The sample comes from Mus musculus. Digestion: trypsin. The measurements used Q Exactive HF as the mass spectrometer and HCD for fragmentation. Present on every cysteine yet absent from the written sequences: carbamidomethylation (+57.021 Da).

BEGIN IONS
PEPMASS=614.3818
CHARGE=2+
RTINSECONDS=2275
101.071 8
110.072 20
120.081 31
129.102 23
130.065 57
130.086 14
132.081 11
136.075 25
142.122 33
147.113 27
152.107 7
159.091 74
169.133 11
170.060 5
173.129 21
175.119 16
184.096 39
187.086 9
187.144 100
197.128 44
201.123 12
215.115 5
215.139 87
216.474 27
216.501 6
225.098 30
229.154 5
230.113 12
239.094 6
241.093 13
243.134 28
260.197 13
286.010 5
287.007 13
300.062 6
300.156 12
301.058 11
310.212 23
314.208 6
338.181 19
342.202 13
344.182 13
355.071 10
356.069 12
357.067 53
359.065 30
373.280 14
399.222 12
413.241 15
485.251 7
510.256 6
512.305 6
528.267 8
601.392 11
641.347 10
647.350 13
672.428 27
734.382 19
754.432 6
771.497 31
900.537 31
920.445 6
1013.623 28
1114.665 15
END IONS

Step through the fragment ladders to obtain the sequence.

The 2+ precursor ion, m/z 614.3818, has neutral mass 1226.749 Da.

For the y series, read from the C-terminus and start from water plus a proton (19.018):
y1 147.113: +128.095 = K
y2 260.197: +113.084 = L/I
y3 373.280: +113.083 = L/I
y? 601.392: +228.112 = a gap consistent with D + L/I, or E + V, or M + P
y? 672.428: +71.036 = A
y? 771.497: +99.069 = V
y? 900.537: +129.040 = E
y? 1013.623: +113.086 = L/I
y? 1114.665: +101.042 = T
How far from the last y ion to MH+? 113.09 = L/I

That gives LTLEVA{228.112}LLK; these steps do not settle the rest. I and L are not distinguished.

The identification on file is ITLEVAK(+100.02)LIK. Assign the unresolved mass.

K(+100.02) weighs 228.111, for the gap of 228.112.
Its calculated mass is 1226.749 Da, and the precursor gives 1226.749.

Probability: 99%
Ions assigned: 147.113 [y1], 260.197 [y2], 373.280 [y3], 601.392 [y4], 672.428 [y5], 771.497 [y6], 900.537 [y7], 1013.623 [y8], 1114.665 [y9], 215.139 [b2], 129.102 [y1-H2O], 130.086 [y1-NH3], 197.128 [b2-H2O], 310.212 [b3-H2O], 187.144 [a2], 300.156 [internal EVA], 342.202 [internal LEV], 344.182 [internal TLE], 399.222 [internal VAK(+100.02)], 413.241 [internal AK(+100.02)L], 512.305 [internal VAK(+100.02)L], 528.267 [internal EVAK(+100.02)]